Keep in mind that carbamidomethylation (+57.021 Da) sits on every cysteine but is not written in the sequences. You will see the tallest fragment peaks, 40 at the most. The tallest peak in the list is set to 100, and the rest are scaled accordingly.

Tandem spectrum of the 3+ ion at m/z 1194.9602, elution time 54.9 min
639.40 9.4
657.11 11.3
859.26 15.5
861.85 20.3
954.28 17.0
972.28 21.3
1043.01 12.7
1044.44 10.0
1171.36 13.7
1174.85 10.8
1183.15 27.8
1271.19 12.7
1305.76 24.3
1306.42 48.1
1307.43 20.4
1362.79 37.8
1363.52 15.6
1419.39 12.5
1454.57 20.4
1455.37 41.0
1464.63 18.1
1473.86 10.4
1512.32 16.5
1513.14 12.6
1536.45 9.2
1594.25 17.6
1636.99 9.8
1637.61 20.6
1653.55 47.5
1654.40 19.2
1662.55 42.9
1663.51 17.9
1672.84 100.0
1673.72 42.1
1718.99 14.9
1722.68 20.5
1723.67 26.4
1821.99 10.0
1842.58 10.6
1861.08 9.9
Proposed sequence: HTASYDALIAQYLTNVVGETEPEKLTVTYDLK - 90%
PTMs: none | Molecular formula: C161H252N38O54 | Monoisotopic mass: 3581.8141 Da | Share of listed intensity explained: 61% | Bond coverage: 12 of 31 | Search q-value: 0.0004 | Organism: Trichococcus patagoniensis | Precursor neutral mass: 3581.859 Da | Residues whose order the peaks leave open: A10-Q11, Y12-V17, G18-L31
Peak labels:
1722.68 → y15
861.85 → y15++
1362.79 → y24++
1419.39 → y25++
1454.57 → y26++
1512.32 → y27++
1594.25 → y28++
1637.61 → y29++
1672.84 → y30++
1723.67 → y31++
859.26 → b8
972.28 → b9
1171.36 → b11
1718.99 → b31++
657.11 → b6-H2O
954.28 → b9-H2O
1363.52 → b25-H2O++
1306.42 → y11 or y23++
1653.55 → b30-H2O++ or b30-NH3++
1662.55 → b15 or b30++

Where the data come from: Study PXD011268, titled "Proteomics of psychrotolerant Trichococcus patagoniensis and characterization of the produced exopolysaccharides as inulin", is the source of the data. Sample: Trichococcus patagoniensis. Sample conditions: strain: DSM 18806T; material: cells; treatment: growth at 30 °C; extract: French press lysate, in-gel tryptic digest; fraction: gel slice b. Digestion: trypsin. Instrument and fragmentation method: LTQ Orbitrap, CID. The fragment scans are low resolution (about ±0.5 m/z).